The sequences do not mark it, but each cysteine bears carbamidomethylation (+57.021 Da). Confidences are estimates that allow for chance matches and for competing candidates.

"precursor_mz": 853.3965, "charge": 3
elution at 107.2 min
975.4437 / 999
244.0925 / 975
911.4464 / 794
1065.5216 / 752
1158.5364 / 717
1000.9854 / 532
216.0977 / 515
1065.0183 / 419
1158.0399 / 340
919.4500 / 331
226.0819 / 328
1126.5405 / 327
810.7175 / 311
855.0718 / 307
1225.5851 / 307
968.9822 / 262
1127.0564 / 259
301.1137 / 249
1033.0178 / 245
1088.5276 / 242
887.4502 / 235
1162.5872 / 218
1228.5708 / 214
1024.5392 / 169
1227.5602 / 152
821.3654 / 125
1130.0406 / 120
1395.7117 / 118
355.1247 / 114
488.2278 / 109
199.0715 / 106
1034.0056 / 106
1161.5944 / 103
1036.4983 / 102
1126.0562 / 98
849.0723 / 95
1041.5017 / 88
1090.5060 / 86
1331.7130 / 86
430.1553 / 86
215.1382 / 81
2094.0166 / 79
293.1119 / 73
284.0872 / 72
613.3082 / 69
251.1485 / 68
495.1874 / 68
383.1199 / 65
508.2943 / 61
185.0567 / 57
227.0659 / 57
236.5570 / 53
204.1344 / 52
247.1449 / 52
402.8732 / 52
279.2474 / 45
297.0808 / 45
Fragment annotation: 975.4437 y8, 244.0925 b2, 911.4464 y8-CH4SO, 1065.5216 y19^2+ isotope, 1158.5364 y21^2+ isotope, 1000.9854 y17^2+, 216.0977 a2, 1065.0183 y19^2+, 1158.0399 y21^2+, 919.4500 y16^2+, 226.0819 b2-H2O, 1225.5851 y10, 968.9822 y17-CH4SO^2+, 301.1137 b3, 1033.0178 y19-CH4SO^2+, 1088.5276 y9, 887.4502 y16-CH4SO^2+, 488.2278 y8^2+, 1161.5944 y10-CH4SO, 1036.4983 y18^2+, 430.1553 b4, 293.1119 int(YE), 284.0872 b3-NH3, 251.1485 int(HL), 227.0659 b2-NH3
Proposed peptides: {"NEGEGAYEAELAVHLPQGAHYM[+15.9949]R": "90%"}
Formula: C110H164N32O37S | Theoretical neutral mass: 2557.1656 Da | Precursor mass error: +0.8 ppm | Share of listed intensity explained: 70% | Cleavages seen: 9 of 22 | Organism: Homo sapiens | Neutral mass: 2557.168 Da

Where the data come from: Sample origin: Homo sapiens. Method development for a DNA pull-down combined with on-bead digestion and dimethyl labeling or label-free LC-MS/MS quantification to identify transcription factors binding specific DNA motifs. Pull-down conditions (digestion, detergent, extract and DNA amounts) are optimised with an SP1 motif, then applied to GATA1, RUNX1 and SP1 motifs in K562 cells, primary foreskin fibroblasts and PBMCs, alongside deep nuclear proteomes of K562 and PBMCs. For these spectra the fragmentation method was HCD.